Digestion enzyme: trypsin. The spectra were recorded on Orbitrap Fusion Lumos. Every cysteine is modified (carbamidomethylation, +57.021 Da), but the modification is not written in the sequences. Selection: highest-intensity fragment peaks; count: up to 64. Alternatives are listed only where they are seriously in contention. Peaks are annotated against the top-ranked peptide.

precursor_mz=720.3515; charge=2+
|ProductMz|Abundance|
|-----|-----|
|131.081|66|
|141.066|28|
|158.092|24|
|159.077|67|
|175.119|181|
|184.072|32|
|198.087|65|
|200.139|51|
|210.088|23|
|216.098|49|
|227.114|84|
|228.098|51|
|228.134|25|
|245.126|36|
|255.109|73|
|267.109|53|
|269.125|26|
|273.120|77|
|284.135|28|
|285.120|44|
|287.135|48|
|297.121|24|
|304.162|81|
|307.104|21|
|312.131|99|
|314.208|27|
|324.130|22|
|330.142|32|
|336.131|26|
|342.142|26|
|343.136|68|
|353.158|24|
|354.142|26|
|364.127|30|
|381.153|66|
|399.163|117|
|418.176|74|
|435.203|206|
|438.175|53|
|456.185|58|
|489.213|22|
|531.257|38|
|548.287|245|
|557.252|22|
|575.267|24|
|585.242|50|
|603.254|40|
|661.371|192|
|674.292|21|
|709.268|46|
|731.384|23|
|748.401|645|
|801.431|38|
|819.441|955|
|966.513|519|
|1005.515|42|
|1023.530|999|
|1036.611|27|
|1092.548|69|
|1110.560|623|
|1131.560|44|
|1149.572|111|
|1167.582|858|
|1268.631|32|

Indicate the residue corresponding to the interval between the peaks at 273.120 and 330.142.
The interval measures 57.022 and matches glycine (G), residue mass 57.021.

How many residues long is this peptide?
Residue count: 15.

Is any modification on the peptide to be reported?
No, there is none to report.

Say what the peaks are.
internal-GT-CO = 131.081, internal-GT-H2O = 141.066, y(1)-NH3 = 158.092, internal-GT = 159.077, y(1) = 175.119, internal-GGT-H2O = 198.087, internal-GGT = 216.098, a(4) = 245.126, b(4)-H2O = 255.109, b(4) = 273.120, y(2)-NH3 = 287.135, y(2) = 304.162, b(5)-H2O = 312.131, internal-SLL = 314.208, b(5) = 330.142, b(6)-H2O = 399.163, y(3)-NH3 = 418.176, y(3) = 435.203, b(7)-H2O = 456.185, y(4)-NH3 = 531.257, y(4) = 548.287, b(8)-H2O = 603.254, y(5) = 661.371, b(9)-H2O = 674.292, y(6)-NH3 = 731.384, y(6) = 748.401, y(7)-H2O = 801.431, y(7) = 819.441, y(8) = 966.513, y(9) = 1023.530, y(10)-H2O = 1092.548, y(10) = 1110.560, y(11)-H2O = 1149.572, y(11) = 1167.582, y(12) = 1268.631

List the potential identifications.
GGGTGSGFASLLMER
Chance of being right: 99%
Other candidates: none in contention

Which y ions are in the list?
y1, y2, y3, y4, y5, y6, y7, y8, y9, y10, y11 and y12.

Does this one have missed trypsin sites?
It has none.